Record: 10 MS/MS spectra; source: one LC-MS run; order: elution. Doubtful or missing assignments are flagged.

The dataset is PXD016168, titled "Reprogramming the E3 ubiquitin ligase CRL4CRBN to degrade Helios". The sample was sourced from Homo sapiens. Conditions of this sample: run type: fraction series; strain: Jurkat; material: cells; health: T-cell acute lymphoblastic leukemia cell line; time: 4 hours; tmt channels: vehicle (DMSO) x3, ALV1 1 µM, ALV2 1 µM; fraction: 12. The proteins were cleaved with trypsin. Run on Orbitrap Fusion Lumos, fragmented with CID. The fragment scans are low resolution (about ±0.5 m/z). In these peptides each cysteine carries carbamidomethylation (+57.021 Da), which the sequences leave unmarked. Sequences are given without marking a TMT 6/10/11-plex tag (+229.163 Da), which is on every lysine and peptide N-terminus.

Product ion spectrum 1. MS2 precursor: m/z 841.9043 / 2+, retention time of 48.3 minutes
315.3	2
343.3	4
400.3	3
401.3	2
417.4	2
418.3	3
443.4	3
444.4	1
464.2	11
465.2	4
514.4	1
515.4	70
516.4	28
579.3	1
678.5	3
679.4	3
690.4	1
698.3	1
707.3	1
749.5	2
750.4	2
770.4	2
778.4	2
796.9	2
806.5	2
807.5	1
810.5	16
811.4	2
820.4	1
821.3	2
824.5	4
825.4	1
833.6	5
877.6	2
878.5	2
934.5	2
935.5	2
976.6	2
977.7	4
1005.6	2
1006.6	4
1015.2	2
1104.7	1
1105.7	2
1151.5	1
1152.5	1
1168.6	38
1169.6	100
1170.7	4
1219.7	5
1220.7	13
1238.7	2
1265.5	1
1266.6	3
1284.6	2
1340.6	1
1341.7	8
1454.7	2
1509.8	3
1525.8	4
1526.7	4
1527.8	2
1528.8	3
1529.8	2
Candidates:
1. LGN[Deamidated]YAGAVQDCER | 98%
Elemental formula: C67[13C]4H112N19[15N]O25S
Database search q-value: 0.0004
Source protein: Small glutamine-rich tetratricopeptide repeat-containing protein alpha (SGTA, O43765)
Organism: Homo sapiens
Peaks accounted for: 315.3 (a1+); 343.3 (b1+); 400.3 (b2+); 464.2 (y3+); 465.2 (y3+ M+1); 515.4 (b3+); 516.4 (b3+ M+1); 678.5 (b4+); 707.3 (y5+); 749.5 (b5+); 976.6 (b8+); 1005.6 (y9+); 1168.6 (y10+); 1219.7 (b10+); 1266.6 (y11-NH3+)

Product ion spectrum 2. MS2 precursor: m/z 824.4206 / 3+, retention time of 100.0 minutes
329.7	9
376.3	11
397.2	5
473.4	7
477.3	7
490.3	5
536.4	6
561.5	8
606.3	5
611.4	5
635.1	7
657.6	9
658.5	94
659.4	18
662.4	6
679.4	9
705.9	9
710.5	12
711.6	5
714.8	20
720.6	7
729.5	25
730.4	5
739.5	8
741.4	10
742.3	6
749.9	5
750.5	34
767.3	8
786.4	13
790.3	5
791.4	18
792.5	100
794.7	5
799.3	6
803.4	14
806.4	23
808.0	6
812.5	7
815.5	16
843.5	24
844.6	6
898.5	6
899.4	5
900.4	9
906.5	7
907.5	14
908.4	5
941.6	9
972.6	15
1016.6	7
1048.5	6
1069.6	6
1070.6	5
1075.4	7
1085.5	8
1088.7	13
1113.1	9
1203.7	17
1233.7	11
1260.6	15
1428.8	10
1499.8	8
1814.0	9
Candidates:
1. LAEDAPN[Deamidated]FDGPAAEGQPGQK | 30%
Peaks accounted for: 329.7 (y4++ or b4++); 376.3 (y1+); 561.5 (y3+); 606.3 (y10++); 635.1 (y11++); 658.5 (y4+); 659.4 (y4+ M+1); 679.4 (b11++); 705.9 (b12-H2O++); 714.8 (b12++); 729.5 (b5+); 730.4 (b5+ M+1); 741.4 (b13-H2O++); 750.5 (b13++); 786.4 (y5+); 843.5 (y6+); 844.6 (y6+ M+1); 907.5 (y16++ or b16++); 941.6 (b7+); 972.6 (y7+); 1088.7 (b8+); 1203.7 (b9+); 1260.6 (b10+); 1428.8 (b12+); 1499.8 (b13+); 1814.0 (y16+ or b16+)

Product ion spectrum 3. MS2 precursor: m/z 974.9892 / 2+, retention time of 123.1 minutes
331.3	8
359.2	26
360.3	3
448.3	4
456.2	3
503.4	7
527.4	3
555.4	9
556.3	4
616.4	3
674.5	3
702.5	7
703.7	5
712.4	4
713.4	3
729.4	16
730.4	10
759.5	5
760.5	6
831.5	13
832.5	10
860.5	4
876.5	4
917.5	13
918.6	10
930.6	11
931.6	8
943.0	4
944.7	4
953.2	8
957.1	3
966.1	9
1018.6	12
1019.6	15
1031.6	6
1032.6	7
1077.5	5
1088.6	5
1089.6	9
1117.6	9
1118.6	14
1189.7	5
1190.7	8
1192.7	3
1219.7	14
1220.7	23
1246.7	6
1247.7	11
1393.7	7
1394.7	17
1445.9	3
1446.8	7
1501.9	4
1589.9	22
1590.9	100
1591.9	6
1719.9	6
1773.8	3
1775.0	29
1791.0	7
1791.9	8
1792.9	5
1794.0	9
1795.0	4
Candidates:
1. EPVFEVTGMPENVDR isolated at M+1 | 99%
Elemental formula: C82[13C]4H135N20[15N]O28S
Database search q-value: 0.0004
Peaks accounted for: 331.3 (a1+); 359.2 (b1+); 360.3 (b1+ M+1); 456.2 (b2+); 503.4 (y4+); 527.4 (a3+); 555.4 (b3+); 556.3 (b3+ M+1); 674.5 (a4+); 702.5 (b4+); 712.4 (y6-NH3+); 729.4 (y6+); 831.5 (b5+); 860.5 (y7+); 917.5 (y8+); 930.6 (b6+); 1018.6 (y9+); 1031.6 (b7+); 1088.6 (b8+); 1117.6 (y10+); 1219.7 (b9+); 1246.7 (y11+); 1393.7 (y12+); 1445.9 (b11+); 1589.9 (y14+); 1773.8 (b14+)

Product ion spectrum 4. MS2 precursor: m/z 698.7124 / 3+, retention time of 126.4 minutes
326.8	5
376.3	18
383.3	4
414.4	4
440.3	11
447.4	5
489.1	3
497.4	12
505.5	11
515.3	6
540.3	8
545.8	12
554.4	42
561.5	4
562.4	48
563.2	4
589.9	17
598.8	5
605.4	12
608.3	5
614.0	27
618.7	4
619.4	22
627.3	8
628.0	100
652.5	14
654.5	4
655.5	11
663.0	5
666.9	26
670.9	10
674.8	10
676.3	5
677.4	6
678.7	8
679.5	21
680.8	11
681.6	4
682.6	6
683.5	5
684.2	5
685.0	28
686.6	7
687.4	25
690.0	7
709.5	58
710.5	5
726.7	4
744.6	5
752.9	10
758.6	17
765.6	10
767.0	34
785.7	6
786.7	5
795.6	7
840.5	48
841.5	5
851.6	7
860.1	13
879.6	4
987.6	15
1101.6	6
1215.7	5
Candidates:
1. AITHLNNNFMFGQ[Deamidated]K | 99%
Elemental formula: C89[13C]8H150N22[15N]2O25S
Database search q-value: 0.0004
Source protein: Heterogeneous nuclear ribonucleoprotein L (HNRNPL, P14866)
Organism: Homo sapiens
Peaks accounted for: 326.8 (b4++); 376.3 (y1+); 383.3 (b5++); 414.4 (b2+); 440.3 (b6++); 497.4 (b3-H2O+ or b7++); 505.5 (y2+); 515.3 (b3+); 554.4 (b8++); 562.4 (y3+); 563.2 (y3+ M+1); 608.3 (y8++); 628.0 (b9++); 652.5 (b4+); 709.5 (y4+); 710.5 (y4+ M+1); 765.6 (b5+); 767.0 (b11++); 795.6 (b12++); 840.5 (y5+); 841.5 (y5+ M+1); 860.1 (b13++); 879.6 (b6+); 987.6 (y6+); 1101.6 (y7+); 1215.7 (y8+)

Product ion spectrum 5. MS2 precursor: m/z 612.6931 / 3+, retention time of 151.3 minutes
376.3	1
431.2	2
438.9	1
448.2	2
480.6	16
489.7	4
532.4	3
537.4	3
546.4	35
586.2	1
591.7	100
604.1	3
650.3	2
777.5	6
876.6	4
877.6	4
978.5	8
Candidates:
1. IPPPELPPDLPPPAR isolated at M+1 | 60%
Peaks accounted for: 480.6 (y9++); 876.6 (b6+)

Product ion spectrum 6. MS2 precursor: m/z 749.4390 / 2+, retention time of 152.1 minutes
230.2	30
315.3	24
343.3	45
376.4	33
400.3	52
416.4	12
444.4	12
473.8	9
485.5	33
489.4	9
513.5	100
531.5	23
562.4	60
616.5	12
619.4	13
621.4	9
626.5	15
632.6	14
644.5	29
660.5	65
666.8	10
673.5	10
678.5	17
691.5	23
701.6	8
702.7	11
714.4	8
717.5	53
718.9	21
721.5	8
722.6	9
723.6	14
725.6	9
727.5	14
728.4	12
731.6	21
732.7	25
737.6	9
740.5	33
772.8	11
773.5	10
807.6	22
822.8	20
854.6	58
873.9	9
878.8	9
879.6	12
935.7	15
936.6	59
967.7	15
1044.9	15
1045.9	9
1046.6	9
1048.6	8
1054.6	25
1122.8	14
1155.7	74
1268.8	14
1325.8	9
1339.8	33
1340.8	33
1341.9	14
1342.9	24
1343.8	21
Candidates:
1. ITSIYEWK | 99%
Elemental formula: C66[13C]8H114N12[15N]2O18
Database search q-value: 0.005
Source protein: Protein CutA (CUTA, O60888)
Organism: Homo sapiens
Peaks accounted for: 315.3 (a1+); 343.3 (b1+); 376.4 (y1+); 416.4 (a2+); 444.4 (b2+); 513.5 (b3-H2O+); 531.5 (b3+); 562.4 (y2+); 616.5 (a4+); 626.5 (b4-H2O+); 644.5 (b4+); 673.5 (y3-H2O+); 691.5 (y3+); 740.5 (parent-H2O++); 807.6 (b5+); 854.6 (y4+); 936.6 (b6+); 967.7 (y5+); 1054.6 (y6+); 1122.8 (b7+); 1155.7 (y7+)

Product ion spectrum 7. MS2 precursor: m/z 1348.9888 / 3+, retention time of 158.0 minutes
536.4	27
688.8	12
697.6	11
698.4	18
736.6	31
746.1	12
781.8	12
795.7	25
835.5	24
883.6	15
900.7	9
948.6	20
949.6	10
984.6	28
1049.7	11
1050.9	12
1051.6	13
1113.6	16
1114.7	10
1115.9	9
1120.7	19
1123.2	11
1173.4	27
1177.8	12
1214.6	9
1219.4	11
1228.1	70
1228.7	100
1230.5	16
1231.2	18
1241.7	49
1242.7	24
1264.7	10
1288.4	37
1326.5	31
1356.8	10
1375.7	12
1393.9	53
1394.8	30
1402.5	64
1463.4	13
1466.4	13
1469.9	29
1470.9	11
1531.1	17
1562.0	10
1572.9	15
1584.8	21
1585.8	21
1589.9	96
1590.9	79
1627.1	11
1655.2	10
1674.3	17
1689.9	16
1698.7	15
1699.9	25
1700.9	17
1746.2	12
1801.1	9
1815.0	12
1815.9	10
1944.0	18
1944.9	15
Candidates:
1. SQGPVHITAGSEPVPIGEDEDDDLDQETFSICK isolated at M+1 | 95%
Elemental formula: C167[13C]8H273N41[15N]2O64S
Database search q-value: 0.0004
Source protein: Chromodomain-helicase-DNA-binding protein 2 (CHD2, O14647)
Organism: Homo sapiens
Peaks accounted for: 536.4 (y2+); 697.6 (b12++); 698.4 (b5+); 736.6 (y4+); 746.1 (b13++); 795.7 (b14++); 835.5 (b6+); 883.6 (y5+); 900.7 (b16++); 948.6 (b7+); 949.6 (b7+ M+1); 984.6 (y6+); 1049.7 (b8+); 1113.6 (y7+); 1114.7 (y7+ M+1); 1115.9 (b20++); 1120.7 (b9+); 1123.2 (y17++); 1173.4 (b21++); 1177.8 (b10+); 1228.1 (y19++); 1241.7 (y8+); 1242.7 (y8+ M+1); 1264.7 (b11+); 1288.4 (b23++); 1326.5 (y21++); 1356.8 (y9+); 1375.7 (b12-H2O+); 1393.9 (b12+); 1394.8 (b12+ M+1); 1402.5 (b25++); 1466.4 (b26++); 1469.9 (y10+); 1470.9 (y10+ M+1); 1531.1 (b27++); 1562.0 (a14+); 1584.8 (y11+); 1585.8 (y11+ M+1); 1589.9 (b14+); 1590.9 (b14+ M+1); 1655.2 (b29++); 1698.7 (b30++); 1699.9 (y12+); 1700.9 (y12+ M+1); 1815.0 (y13+); 1815.9 (y13+ M+1); 1944.0 (y14+); 1944.9 (y14+ M+1)

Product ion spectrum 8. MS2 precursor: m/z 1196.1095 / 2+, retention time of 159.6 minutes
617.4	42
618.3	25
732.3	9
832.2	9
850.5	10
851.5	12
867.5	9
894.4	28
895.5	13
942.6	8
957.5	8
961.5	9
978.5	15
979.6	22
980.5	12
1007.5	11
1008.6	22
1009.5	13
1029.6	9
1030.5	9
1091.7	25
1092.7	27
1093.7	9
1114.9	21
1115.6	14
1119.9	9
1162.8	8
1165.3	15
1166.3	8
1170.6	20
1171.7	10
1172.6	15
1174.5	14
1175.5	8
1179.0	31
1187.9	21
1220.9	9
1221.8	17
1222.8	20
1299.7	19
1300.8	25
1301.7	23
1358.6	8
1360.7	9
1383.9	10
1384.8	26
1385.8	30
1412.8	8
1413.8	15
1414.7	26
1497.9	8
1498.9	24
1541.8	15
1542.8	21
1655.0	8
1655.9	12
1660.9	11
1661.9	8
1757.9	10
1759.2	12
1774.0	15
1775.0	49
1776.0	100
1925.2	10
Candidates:
1. TNGDNYLYEIQLSSITSSR isolated at M+1 | 35%
2. TNGDNYLYEIQ[Deamidated]LSSITSSR | 25%
3. TN[Deamidated]GDNYLYEIQLSSITSSR | 20%
Either deamidation, or the instrument picked a heavier isotope.
Source protein: Cation-independent mannose-6-phosphate receptor (IGF2R, P11717)
Organism: Homo sapiens
Peaks accounted for for the leading candidate: 617.4 (b4+); 850.5 (y8+); 894.4 (b6+); 895.5 (b6+ M+1); 978.5 (y9+); 979.6 (a7+); 1007.5 (b7+); 1091.7 (y10+); 1170.6 (b8+); 1171.7 (b8+ M+1); 1299.7 (b9+); 1383.9 (y12+); 1384.8 (a10+); 1412.8 (b10+); 1774.0 (y15+)

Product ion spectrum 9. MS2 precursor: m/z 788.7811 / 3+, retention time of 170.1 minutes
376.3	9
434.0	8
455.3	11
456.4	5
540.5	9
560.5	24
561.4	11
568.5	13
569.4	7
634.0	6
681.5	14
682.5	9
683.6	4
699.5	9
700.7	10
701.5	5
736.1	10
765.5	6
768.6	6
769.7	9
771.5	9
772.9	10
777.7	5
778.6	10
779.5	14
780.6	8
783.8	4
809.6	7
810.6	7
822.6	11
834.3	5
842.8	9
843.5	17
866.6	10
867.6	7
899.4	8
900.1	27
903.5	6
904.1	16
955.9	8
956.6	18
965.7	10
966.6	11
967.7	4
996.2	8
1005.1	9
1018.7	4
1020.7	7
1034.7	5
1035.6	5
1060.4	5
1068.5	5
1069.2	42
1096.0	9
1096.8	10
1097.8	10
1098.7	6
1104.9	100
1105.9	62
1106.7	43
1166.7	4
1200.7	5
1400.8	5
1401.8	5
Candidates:
1. PQLLQGVYAMGFNRPSK | 99%
Elemental formula: C102[13C]8H176N26[15N]2O27S
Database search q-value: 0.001
Peaks accounted for: 376.3 (y1+); 455.3 (b2+); 540.5 (a3+); 560.5 (y3+); 561.4 (y3+ M+1); 568.5 (b3+); 681.5 (b4+); 699.5 (y4-NH3+); 700.7 (y10++); 769.7 (y12-H2O++); 778.6 (y12++); 809.6 (b5+); 842.8 (y13++); 866.6 (b6+); 867.6 (b6+ M+1); 899.4 (y14++); 955.9 (y15++); 965.7 (b7+); 1034.7 (y7+)

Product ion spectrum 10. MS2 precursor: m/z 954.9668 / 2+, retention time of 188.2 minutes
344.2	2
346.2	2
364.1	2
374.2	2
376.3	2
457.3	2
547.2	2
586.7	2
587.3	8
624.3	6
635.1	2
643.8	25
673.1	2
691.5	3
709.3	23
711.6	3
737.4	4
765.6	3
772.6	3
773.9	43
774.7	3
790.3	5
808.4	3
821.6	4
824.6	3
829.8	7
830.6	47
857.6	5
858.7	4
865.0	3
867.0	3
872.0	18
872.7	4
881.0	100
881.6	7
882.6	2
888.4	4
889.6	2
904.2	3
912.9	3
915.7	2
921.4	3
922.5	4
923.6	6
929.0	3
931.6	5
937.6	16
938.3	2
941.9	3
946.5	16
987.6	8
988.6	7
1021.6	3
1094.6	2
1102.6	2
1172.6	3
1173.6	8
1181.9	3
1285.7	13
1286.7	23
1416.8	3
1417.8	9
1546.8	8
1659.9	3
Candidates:
1. NN[Deamidated]SNDIVNAIMELTM | 45%
2. NNSN[Deamidated]DIVNAIMELTM | 35%
3. N[Deamidated]NSNDIVNAIMELTM | 10%
Same sequence; the site is what is uncertain.
Source protein: Nascent polypeptide-associated complex subunit alpha (NACA, Q13765)
Organism: Homo sapiens
Peaks accounted for for the leading candidate: 344.2 (b1+); 346.2 (y3-H2O+); 364.1 (y3+); 624.3 (y5+); 737.4 (y6+); 790.3 (y7-H2O+); 808.4 (y7+); 888.4 (b6+); 889.6 (b6+ M+1); 922.5 (y8+); 987.6 (b7+); 1021.6 (y9+); 1172.6 (b9+); 1285.7 (b10+); 1416.8 (b11+)